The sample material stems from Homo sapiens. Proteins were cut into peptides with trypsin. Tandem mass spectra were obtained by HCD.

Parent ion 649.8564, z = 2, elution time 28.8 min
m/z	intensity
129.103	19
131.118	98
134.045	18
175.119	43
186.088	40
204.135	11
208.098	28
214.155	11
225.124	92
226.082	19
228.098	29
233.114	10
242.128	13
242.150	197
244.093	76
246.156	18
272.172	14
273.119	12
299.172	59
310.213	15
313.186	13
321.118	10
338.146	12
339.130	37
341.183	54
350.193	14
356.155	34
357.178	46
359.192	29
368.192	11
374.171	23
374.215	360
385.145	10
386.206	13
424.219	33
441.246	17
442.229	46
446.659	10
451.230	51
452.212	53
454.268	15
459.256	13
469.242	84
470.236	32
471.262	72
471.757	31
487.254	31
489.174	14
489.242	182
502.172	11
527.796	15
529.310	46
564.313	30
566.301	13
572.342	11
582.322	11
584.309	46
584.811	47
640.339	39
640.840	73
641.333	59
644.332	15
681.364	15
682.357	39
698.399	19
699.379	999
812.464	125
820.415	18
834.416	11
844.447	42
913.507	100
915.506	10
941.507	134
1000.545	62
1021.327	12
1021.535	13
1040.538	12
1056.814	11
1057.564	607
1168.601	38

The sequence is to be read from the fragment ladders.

Precursor: m/z 649.8564; charge: 2+; neutral mass: 1297.698 Da.

y ladder from the C-terminus, baseline water + proton = 19.018:
y1 175.119: +156.101 = R
y2 246.156: +71.037 = A
y3 374.215: +128.059 = Q
y4 489.242: +115.027 = perhaps D
y6 699.379: +210.137 = a gap that fits L/I + P (order open)
y7 812.464: +113.085 = L/I
y8 913.507: +101.043 = T
y9 1000.545: +87.038 = S
y10 1057.564: +57.019 = G
Mass difference, last y ion to MH+: 241.14 = a gap that fits L/I + Q (order open)

The b ions, taken from the N-terminus, build up from a proton (1.007):
b2 242.150: +241.143 = a gap that fits L/I + Q (order open)
b3 299.172: +57.022 = G
b4 386.206: +87.034 = S
b5 487.254: +101.048 = T

So far the sequence reads [gap 241.143]GSTL[gap 210.137][gap 115.027]QAR, with masses in place of the unread parts. I and L are not distinguished.

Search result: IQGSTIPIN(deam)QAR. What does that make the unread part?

241.143 = IQ (calculated 241.143)
210.137 = PI (calculated 210.137)
115.027 = N(deam) (calculated 115.027)
Whole peptide: calculated 1297.699 Da, measured 1297.698.

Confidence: probable
Close rivals: IQGSTIPINQ(deam)AR - unlikely
Annotated peaks (top candidate): 175.119 (y1), 246.156 (y2), 374.215 (y3), 489.242 (y4), 699.379 (y6), 350.193 (y6^2), 812.464 (y7), 913.507 (y8), 1000.545 (y9), 1057.564 (y10), 242.150 (b2), 299.172 (b3), 386.206 (b4), 487.254 (b5), 682.357 (y6-17), 1040.538 (y10-17), 1168.601 (y11-17), 584.309 (y11-18^2), 225.124 (b2-17), 368.192 (b4-18), 469.242 (b5-18), 582.322 (b6-18), 214.155 (a2), 459.256 (a5), 186.088 (internal QG), 244.093 (internal N(deam)Q), 273.119 (internal QGS), 357.178 (internal IN(deam)Q), 359.192 (internal GSTI), 584.811 (y11-18^2+i)